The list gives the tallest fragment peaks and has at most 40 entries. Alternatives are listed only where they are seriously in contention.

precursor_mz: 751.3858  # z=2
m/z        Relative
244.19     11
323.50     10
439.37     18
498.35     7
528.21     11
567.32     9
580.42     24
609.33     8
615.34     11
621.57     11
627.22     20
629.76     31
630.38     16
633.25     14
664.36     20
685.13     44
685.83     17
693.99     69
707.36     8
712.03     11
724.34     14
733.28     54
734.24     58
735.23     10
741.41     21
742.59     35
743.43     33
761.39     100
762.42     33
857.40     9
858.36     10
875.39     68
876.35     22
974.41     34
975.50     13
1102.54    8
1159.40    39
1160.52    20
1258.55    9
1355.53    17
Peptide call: DQVGQVNPPKYEK (prob. 99%)
Modified residues: none
Calculated mass: 1500.7573 Da
Precursor mass error: -0.1 ppm
Matched intensity: 69%
Bonds covered: 11 of 12
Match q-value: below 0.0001
From protein: Myosin heavy chain, muscle (BEMITA_LOCUS1370, A0A9P0A0Z4)
Taxon: Bemisia tabaci
Stretches of unproven order: Y11-E12
Peaks accounted for:
y3	439.37
y4	567.32
y5	664.36
y6	761.39
y7	875.39
y8	974.41
y9	1102.54
y10	1159.40
y10^2+	580.42
y11	1258.55
y11^2+	629.76
y12^2+	693.99
b2	244.19
b5	528.21
b6	627.22
b7	741.41
b12	1355.53
y7-H2O	857.40
y7-NH3	858.36
b6-H2O	609.33
b7-NH3	724.34
prec-H2O^2+	742.59
y6 isotope	762.42
y7 isotope	876.35
y8 isotope	975.50
y10 isotope	1160.52

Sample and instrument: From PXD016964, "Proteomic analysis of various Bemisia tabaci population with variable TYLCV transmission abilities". The sample comes from Bemisia tabaci. Experimental condition: material: whole adult insects; medium: cotton seedlings. The proteins had been digested by trypsin. The spectra were recorded on LTQ Orbitrap Velos. MS2 resolution: low (0.5 m/z tolerance).